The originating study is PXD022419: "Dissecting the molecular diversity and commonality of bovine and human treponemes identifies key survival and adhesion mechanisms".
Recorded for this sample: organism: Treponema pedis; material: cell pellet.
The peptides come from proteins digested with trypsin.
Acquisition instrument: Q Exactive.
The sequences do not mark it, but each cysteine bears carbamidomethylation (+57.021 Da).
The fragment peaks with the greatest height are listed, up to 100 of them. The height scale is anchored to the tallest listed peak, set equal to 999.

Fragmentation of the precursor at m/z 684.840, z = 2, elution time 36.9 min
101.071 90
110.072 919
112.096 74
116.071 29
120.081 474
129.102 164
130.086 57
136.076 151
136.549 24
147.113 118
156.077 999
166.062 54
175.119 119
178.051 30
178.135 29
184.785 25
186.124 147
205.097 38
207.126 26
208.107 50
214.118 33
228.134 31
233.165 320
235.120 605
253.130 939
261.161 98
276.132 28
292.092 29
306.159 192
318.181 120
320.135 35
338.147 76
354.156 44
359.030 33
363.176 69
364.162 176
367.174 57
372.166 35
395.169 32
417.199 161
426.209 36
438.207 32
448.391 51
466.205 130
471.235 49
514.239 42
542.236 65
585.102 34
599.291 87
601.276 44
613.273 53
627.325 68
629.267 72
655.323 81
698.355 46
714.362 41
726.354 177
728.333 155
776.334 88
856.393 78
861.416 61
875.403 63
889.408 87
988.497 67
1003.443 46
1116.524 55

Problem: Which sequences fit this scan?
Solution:
  IFGAEHAYVQPH | 99%

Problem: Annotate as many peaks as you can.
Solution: 101.071 imm. Q, 110.072 imm. H, 120.081 imm. F, 136.076 imm. Y, 156.077 y1, 205.097 int. FG, 228.134 int. VQ, 233.165 a2, 235.120 y2-H2O, 253.130 y2, 261.161 b2, 276.132 int. FGA, 318.181 b3, 320.135 int. AEH-H2O, 338.147 int. AEH, 363.176 y3-H2O, 364.162 y3-NH3, 372.166 int. HAY, 395.169 int. GAEH, 426.209 y7^2, 471.235 int. HAYV, 627.325 a6, 655.323 b6, 714.362 y6, 726.354 b7, 889.408 b8, 988.497 b9